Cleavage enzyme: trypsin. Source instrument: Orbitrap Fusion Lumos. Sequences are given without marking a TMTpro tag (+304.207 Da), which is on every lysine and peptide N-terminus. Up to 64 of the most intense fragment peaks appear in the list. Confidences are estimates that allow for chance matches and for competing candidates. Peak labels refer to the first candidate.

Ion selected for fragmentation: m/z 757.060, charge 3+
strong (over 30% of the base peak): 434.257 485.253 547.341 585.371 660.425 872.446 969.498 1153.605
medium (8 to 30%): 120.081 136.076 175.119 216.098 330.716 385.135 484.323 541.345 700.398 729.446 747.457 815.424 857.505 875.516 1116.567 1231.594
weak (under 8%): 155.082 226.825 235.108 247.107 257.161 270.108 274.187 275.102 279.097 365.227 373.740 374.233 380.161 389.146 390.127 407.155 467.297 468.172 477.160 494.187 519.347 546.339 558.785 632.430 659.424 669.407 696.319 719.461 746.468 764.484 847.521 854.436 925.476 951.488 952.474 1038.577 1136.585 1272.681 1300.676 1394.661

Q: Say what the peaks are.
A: {"y1": 175.12, "y2": 274.19, "y4": 484.32, "y5": 585.37, "y6": 700.40, "y7": 815.42, "y8": 872.45, "y9": 969.50, "y9++": 485.25, "y10": 1116.57, "y10++": 558.79, "y11": 1231.59, "y12": 1394.66, "b1": 434.26, "b2": 547.34, "b3": 660.43, "b4": 747.46, "b5": 875.52, "b6": 1038.58, "b7": 1153.61, "b8": 1300.68, "y2-NH3": 257.16, "y4-NH3": 467.30, "y8-H2O": 854.44, "y9-H2O": 951.49, "y9-NH3": 952.47, "b4-H2O": 729.45, "b5-H2O": 857.51, "b7-NH3": 1136.59, "a2": 519.35, "a3": 632.43, "a4": 719.46, "a5": 847.52, "a8": 1272.68, "internal-PG": 155.08, "internal-SQ": 216.10, "internal-PGD": 270.11, "internal-YD": 279.10, "internal-PGDD": 385.14, "internal-QYD": 407.16, "internal-SQYD": 494.19, "immonium F": 120.08, "immonium Y": 136.08}

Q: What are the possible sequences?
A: ELLSQYDFPGDDTPIVR (0.99)

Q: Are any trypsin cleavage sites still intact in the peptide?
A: Count: 0.

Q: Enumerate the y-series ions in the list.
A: y1, y2, y4, y5, y6, y7, y8, y9, y10, y11 and y12.

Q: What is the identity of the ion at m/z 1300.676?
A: The signal at m/z 1300.676 is annotated b8: the first 8 residues (ELLSQYDF), charge 1+.